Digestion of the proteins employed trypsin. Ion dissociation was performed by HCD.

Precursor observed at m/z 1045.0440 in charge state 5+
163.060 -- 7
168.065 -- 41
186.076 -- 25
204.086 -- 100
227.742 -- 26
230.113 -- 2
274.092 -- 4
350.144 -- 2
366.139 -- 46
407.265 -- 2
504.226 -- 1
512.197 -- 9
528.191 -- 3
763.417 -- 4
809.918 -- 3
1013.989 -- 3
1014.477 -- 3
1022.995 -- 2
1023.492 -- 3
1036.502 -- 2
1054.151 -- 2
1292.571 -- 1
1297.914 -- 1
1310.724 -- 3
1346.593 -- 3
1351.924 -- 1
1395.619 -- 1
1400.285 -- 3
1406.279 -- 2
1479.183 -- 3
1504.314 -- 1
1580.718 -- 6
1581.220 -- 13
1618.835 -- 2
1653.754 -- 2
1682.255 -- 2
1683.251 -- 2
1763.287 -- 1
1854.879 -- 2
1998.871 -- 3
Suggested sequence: no confident match